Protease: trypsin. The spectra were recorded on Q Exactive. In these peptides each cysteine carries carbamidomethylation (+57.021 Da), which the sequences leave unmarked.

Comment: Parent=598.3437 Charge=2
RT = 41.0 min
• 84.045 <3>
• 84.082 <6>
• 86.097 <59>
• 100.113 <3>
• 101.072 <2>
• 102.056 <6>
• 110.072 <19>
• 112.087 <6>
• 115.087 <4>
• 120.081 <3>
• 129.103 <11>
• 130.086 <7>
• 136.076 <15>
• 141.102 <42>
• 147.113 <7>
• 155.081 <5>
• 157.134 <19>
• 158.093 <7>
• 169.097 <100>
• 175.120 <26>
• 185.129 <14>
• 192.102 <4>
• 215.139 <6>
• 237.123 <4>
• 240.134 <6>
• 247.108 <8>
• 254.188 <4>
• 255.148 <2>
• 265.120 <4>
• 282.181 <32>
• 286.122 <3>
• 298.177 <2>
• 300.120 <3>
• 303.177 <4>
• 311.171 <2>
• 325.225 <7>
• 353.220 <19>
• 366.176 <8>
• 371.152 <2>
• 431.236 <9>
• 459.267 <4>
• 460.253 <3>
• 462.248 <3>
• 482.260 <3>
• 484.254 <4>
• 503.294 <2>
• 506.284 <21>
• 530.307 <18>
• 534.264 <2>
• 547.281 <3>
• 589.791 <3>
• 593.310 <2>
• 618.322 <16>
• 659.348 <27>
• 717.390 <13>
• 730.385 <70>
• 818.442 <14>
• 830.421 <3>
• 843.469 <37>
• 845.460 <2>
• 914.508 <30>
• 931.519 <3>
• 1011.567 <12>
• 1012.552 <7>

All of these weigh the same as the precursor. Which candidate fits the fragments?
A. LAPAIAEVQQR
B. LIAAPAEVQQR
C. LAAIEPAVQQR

A fits best.

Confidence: confident
Fragment assignments: 84.045 imm. E-H2O, 86.097 imm. L/I, 101.072 imm. Q, 102.056 imm. E, 112.087 imm. R-NH3, 141.102 int. AP-CO, 157.134 a2, 158.093 y1-NH3, 169.097 int. AP, 175.120 y1, 185.129 b2, 240.134 int. APA, 254.188 a3, 282.181 b3, 303.177 y2, 325.225 a4, 353.220 b4, 431.236 y3, 482.260 int. PAIAE, 506.284 y9(2+), 530.307 y4, 659.348 y5, 730.385 y6, 843.469 y7, 914.508 y8, 1011.567 y9